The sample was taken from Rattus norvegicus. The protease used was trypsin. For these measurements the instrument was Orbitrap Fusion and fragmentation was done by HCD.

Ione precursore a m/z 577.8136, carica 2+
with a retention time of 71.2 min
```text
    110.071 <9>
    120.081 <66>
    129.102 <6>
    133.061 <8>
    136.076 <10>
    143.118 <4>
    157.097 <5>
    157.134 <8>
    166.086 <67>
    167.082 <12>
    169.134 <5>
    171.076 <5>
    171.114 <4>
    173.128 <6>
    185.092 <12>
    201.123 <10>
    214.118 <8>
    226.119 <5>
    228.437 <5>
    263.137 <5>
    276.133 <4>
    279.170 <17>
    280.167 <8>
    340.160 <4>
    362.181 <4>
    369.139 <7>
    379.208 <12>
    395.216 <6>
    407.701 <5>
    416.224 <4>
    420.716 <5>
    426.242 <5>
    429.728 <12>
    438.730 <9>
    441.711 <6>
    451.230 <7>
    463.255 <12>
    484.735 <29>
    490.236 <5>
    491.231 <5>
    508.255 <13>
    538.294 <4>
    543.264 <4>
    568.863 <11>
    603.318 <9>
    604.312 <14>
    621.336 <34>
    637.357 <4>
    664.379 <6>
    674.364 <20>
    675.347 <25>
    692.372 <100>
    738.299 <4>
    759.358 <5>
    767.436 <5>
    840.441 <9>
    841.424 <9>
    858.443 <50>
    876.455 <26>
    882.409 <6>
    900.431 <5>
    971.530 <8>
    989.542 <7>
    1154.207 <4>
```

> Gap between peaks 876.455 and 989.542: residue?
A difference of 113.087 is observed; it matches leucine or isoleucine (L/I), residue mass 113.084.

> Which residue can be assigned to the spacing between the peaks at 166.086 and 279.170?
Between the peaks lies a gap of 113.084, matching leucine or isoleucine (L/I), for which the residue mass is 113.084.

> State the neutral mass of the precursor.
1153.613 Da, where the mass equals 2 times (m/z − 1.00728).

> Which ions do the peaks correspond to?
166.086 y(1) +F | 279.170 y(2) +I | 463.255 y(4) +PS | 379.208 b(3) +QLH | 508.255 b(4) +E | 621.336 b(5) +L | 692.372 b(6) +A | 395.216 b(7)^2 +P | 876.455 b(8) +S | 438.730 b(8)^2 | 989.542 b(9) +I | 362.181 b(3)-17 | 490.236 b(4)-18 | 604.312 b(5)-17 | 674.364 b(6)-18 | 675.347 b(6)-17 | 858.443 b(8)-18 | 429.728 b(8)-18^2 | 971.530 b(9)-18 | 664.379 a(6) | 157.097 internal PS-28 | 167.082 internal PS-18 | 173.128 internal SI-28 | 185.092 internal PS | 201.123 internal SI | 451.230 internal HELA | 110.071 imm. H | 120.081 imm. F

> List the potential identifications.
1. QLHELAPSIF, probability 99%